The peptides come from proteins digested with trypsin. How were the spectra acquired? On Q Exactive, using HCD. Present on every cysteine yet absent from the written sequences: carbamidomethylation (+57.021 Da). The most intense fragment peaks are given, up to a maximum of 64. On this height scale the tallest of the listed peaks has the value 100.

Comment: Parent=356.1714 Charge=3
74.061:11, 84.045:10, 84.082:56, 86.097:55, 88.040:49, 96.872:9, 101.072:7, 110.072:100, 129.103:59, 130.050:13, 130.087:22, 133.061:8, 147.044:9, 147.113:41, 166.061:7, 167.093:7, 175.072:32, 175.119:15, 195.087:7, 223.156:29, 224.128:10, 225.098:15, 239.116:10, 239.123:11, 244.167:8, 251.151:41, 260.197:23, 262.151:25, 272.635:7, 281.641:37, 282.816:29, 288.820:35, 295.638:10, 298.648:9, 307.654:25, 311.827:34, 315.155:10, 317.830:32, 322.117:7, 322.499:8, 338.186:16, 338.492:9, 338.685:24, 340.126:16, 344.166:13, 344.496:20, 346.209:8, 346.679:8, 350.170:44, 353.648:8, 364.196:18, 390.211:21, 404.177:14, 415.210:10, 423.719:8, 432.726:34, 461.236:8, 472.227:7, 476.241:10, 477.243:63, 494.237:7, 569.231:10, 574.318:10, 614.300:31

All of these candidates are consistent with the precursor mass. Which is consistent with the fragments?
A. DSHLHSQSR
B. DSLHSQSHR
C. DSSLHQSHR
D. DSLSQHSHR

Chosen: A (DSHLHSQSR). Matches among the b and y ions: 12 for A, 5 for B, 3 for C and 3 for D.

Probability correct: 99%
Peak annotations:
m/z 175.119: y1 +R
m/z 262.151: y2 +S
m/z 390.211: y3 +Q
m/z 477.243: y4 +S
m/z 239.123: y4++
m/z 614.300: y5 +H
m/z 307.654: y5++
m/z 364.196: y6++ +L
m/z 432.726: y7++ +H
m/z 288.820: y7+++
m/z 476.241: y8++ +S
m/z 317.830: y8+++
m/z 340.126: b3 +DSH
m/z 295.638: b5++ +LH
m/z 298.648: y5-H2O++
m/z 423.719: y7-H2O++
m/z 322.117: b3-H2O
m/z 88.040: a1
m/z 175.072: a2
m/z 350.170: parent-H2O+++
m/z 223.156: HL-CO internal
m/z 225.098: SH internal
m/z 251.151: HL internal
m/z 84.045: immonium Q-NH3
m/z 86.097: immonium L/I
m/z 101.072: immonium Q
m/z 110.072: immonium H